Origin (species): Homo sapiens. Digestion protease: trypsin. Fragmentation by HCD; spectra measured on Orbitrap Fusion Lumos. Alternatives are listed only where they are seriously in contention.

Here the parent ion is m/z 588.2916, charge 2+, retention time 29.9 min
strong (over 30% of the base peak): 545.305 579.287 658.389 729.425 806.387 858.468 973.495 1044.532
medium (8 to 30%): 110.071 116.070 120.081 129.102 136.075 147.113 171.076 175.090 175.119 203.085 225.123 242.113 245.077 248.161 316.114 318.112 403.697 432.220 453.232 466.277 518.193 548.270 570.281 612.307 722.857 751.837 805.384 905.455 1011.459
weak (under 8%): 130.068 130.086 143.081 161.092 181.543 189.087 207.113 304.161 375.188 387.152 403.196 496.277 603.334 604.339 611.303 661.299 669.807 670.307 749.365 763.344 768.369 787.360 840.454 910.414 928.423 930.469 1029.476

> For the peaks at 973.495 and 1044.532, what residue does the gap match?
The gap is 71.037, which matches alanine (A), residue mass 71.037.

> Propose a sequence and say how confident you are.
MADEAILQER
Confidence: high

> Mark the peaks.
175.090 = a2+, 175.119 = y1+, 203.085 = b2+, 245.077 = internal DE, 304.161 = y2+, 316.114 = internal ADE, 318.112 = b3+, 387.152 = internal ADEA, 432.220 = y3+, 518.193 = b5+, 545.305 = y4+, 579.287 = parent-H2O++, 658.389 = y5+, 729.425 = y6+, 840.454 = y7-H2O+, 858.468 = y7+, 973.495 = y8+, 1044.532 = y9+

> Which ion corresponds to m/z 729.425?
What appears at m/z 729.425 is y6+, namely the last 6 residues (AILQER), charge 1+.

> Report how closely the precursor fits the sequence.
The theoretical value, m/z 588.2899, yields a relative error of +2.9 ppm.

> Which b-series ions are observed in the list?
b2, b3 and b5.